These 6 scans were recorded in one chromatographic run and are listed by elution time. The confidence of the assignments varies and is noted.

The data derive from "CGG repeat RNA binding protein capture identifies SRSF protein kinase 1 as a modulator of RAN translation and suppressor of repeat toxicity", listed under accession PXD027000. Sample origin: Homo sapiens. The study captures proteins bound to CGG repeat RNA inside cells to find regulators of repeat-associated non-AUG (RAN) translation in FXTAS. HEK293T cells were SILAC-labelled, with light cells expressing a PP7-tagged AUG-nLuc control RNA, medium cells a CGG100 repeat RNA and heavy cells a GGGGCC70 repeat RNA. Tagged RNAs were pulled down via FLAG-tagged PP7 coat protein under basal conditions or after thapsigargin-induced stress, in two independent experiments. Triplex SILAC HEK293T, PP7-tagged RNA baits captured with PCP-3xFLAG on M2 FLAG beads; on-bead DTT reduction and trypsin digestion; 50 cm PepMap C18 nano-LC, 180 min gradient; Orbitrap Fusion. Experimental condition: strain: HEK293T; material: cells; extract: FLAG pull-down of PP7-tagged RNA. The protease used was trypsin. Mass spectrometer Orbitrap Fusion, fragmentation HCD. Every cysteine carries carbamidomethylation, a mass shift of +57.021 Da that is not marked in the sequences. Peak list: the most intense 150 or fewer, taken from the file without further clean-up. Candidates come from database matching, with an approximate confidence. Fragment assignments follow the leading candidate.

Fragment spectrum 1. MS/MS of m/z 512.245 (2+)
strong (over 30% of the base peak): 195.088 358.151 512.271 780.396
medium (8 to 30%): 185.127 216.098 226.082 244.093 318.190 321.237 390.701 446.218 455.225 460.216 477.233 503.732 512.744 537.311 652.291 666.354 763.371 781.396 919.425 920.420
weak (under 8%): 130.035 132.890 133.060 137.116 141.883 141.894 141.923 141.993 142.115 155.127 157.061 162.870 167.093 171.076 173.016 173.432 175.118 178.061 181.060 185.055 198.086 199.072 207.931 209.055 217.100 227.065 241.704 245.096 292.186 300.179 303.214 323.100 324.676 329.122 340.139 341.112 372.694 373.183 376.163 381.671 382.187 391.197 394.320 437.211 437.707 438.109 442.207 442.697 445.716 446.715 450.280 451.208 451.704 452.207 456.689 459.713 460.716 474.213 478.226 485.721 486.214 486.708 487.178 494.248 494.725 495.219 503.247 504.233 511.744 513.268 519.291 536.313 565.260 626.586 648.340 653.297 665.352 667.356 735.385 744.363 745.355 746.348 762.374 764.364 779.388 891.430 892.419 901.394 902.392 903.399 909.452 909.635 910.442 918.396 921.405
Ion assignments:
  185.13 y1
  216.10 a2
  217.10 a2 isotope
  226.08 b2-H2O
  227.07 b2-NH3
  244.09 b2
  245.10 b2 isotope
  321.24 y2
  324.68 y5-H2O^2
  341.11 b3-NH3
  382.19 y6-NH3^2
  390.70 y6^2
  446.22 y7-H2O^2
  446.72 y7-NH3^2
  450.28 y3
  455.23 y7^2
  487.18 b4
  503.73 prec-NH3^2
  504.23 prec-NH3^2 isotope
  537.31 y4
  648.34 y5-H2O
  666.35 y5
  667.36 y5 isotope
  763.37 y6-NH3
  780.40 y6
  781.40 y6 isotope
  891.43 y7-H2O
  892.42 y7-NH3
Candidates:
1. NENESEK[Label:13C(6)15N(2)]R[Label:13C(6)15N(4)] [almost certain, 99%]
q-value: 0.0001; Observed mass: 1022.475 Da

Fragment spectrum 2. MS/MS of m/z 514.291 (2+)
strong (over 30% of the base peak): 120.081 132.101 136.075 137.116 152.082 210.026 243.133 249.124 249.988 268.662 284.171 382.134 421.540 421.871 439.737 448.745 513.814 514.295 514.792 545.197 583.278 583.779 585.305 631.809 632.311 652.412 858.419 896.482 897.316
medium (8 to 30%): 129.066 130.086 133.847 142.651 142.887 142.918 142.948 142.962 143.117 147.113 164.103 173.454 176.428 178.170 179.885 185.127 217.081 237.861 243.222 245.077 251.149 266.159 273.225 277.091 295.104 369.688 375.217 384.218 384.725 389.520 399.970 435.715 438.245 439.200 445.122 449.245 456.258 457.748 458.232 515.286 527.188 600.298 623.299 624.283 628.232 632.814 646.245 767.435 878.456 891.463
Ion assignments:
  132.10 y1
  243.13 y2-H2O
  273.23 b2
  375.22 b6-H2O^2
  384.22 b6^2
  439.74 b7-H2O^2
  448.75 b7^2
  449.25 b7^2 isotope
  652.41 b5
  767.44 b6
  878.46 b7-H2O
  891.46 y7
  896.48 b7
Candidates:
1. K[Label:13C(6)15N(2)]K[Label:13C(6)15N(2)]HLEDEL [almost certain, 98%]
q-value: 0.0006; From protein: Thioredoxin domain-containing protein 12 (TXNDC12, O95881); Observed mass: 1026.567 Da

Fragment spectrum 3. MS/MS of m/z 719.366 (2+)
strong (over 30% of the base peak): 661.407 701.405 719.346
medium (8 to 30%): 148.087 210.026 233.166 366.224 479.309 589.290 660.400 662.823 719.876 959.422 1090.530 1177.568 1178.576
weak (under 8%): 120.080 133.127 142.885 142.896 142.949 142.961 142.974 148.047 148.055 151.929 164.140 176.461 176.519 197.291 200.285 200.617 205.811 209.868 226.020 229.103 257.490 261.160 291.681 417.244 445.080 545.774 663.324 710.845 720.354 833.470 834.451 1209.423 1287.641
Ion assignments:
  120.08 imm. F
  133.13 y1-H2O
  233.17 a2
  261.16 b2
  366.22 y3
  479.31 y4
  545.77 y10^2
  589.29 y11^2
  662.82 y12^2
  663.32 y12^2 isotope
  710.85 prec-NH3^2
  959.42 b9
  1090.53 y10
  1177.57 y11
  1178.58 y11 isotope
Candidates:
1. IFSGSSHQDLSQK[Label:2H(4)] [about even, 45%]
2. LFSGSSHQDLSQK[Label:2H(4)] [less likely, 15%]
Mass alone cannot separate the I and L versions.
Observed mass: 1436.717 Da

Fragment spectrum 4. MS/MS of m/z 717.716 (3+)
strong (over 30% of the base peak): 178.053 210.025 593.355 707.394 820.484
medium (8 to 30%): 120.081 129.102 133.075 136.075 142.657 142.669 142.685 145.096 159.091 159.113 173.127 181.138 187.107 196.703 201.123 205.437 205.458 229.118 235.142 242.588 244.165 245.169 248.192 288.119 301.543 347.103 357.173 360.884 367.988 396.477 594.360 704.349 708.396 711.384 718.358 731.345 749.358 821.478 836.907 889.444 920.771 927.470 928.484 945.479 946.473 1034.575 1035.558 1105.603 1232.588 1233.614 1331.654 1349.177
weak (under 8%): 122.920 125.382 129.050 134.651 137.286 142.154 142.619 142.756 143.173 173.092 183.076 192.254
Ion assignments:
  173.09 a2
  181.14 y1
  183.08 b2-H2O
  288.12 internal-TAD
  593.36 y5
  594.36 y5 isotope
  707.39 y6
  708.40 y6 isotope
  731.35 b7-H2O
  749.36 b7
  820.48 y7
  927.47 b9-H2O
  945.48 b9
  1034.58 y9
  1105.60 y10
  1232.59 b12
  1331.65 b13
Candidates:
1. EAGTK[Label:2H(4)]EEPVTADVINPMALR[Label:13C(6)] [highly likely, 90%]
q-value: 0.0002; From protein: U4/U6.U5 tri-snRNP-associated protein 1 (SART1, O43290); Observed mass: 2150.126 Da

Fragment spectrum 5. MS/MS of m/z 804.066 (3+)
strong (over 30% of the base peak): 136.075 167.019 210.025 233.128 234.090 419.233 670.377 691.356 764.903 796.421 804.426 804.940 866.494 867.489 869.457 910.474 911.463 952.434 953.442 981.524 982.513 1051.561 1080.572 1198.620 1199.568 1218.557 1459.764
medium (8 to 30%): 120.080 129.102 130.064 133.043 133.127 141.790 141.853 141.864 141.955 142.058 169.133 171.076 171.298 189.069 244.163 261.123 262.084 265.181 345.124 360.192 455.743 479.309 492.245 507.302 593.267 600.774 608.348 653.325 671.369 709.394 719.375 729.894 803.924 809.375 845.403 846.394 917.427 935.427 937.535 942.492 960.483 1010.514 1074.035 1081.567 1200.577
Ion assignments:
  120.08 imm. F
  133.04 a1
  133.13 y1-H2O
  136.08 imm. Y
  234.09 a2
  262.08 b2
  265.18 y2
  345.12 b3-H2O
  360.19 internal-VPY
  507.30 y4
  670.38 y5
  729.89 y12^2
  866.49 y7
  937.54 y8
  952.43 b8
  953.44 b8 isotope
  1051.56 y9
  1198.62 y10
Candidates:
1. CTTDENK[Label:2H(4)]VPYFNAPVYLENK[Label:2H(4)] [highly likely, 90%]
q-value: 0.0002; From protein: H/ACA ribonucleoprotein complex subunit 1 (GAR1, Q9NY12); Observed mass: 2409.176 Da

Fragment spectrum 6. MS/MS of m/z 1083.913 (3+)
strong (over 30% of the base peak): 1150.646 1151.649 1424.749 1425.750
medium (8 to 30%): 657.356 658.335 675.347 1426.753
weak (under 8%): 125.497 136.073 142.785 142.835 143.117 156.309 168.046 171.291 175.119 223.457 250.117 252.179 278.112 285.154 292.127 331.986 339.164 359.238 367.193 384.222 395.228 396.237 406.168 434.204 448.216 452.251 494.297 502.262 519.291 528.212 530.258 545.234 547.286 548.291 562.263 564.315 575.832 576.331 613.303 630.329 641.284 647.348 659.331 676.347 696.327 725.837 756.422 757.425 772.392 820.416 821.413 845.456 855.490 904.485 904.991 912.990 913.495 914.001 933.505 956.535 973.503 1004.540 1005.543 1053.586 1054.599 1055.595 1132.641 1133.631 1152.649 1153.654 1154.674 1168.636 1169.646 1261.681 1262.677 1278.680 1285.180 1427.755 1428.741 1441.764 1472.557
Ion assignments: -
Candidates: no confident match
Observed mass: 3248.717 Da